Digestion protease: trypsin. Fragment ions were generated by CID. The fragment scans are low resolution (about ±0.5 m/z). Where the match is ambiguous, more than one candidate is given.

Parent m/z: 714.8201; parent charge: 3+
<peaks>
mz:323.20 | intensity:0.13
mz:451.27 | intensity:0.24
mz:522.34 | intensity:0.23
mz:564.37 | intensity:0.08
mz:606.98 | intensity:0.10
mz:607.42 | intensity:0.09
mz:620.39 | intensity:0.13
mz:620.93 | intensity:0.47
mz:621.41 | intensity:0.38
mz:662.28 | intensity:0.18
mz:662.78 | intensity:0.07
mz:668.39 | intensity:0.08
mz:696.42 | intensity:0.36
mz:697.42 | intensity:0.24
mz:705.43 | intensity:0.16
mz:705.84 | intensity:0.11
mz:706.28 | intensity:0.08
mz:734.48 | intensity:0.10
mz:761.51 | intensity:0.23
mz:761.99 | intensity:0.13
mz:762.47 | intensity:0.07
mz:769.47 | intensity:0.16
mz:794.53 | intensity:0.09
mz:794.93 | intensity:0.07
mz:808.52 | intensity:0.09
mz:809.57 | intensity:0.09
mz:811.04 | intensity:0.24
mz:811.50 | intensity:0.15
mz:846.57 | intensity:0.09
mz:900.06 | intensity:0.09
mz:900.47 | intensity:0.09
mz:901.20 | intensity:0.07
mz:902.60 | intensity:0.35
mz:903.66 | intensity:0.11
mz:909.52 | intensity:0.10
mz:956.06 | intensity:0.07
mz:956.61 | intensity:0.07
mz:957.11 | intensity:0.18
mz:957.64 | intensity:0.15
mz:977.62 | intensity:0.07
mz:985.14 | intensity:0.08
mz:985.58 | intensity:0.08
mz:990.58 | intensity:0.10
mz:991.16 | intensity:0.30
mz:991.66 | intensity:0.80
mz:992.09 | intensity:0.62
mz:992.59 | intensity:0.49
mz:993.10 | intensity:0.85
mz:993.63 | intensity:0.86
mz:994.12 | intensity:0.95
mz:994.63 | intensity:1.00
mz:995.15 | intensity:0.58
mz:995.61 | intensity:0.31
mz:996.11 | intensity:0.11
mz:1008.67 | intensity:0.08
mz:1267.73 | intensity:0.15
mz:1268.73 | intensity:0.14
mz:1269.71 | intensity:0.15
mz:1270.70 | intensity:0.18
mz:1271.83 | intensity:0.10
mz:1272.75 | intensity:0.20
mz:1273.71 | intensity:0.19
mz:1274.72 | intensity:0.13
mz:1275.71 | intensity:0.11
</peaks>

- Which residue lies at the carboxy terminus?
  Lysine [K].

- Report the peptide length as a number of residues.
  9 residues in total.

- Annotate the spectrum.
  451.27 y1 +K[+304.2071] | 522.34 y2 +A | 621.41 y3 +V | 734.48 y4 +L | 902.60 y6 +PA | 668.39 y7++ +K[+304.2071] | 808.52 b2 +[+304.2071]-AK[+304.2071] | 620.93 b3++ +K[+304.2071] | 705.43 b5++ +PA | 761.51 b6++ +L | 811.04 b7++ +V | 846.57 b8++ +A | 903.66 y6 M+1

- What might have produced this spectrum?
  [+304.2071]-AK[+304.2071]K[+304.2071]PALVAK[+304.2071] (prob. 99%)

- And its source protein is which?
  Elongation factor 1-delta (EEF1D, P29692), residues 187 to 195 (other genes whose proteins hold it: 1).

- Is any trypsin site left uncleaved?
  The number of missed sites is 1: after K2.

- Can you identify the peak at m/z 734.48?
  The peak at m/z 734.48 is y4: the last 4 residues (LVAK), charge 1+.

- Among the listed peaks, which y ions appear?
  y1, y2, y3, y4, y6 and y7.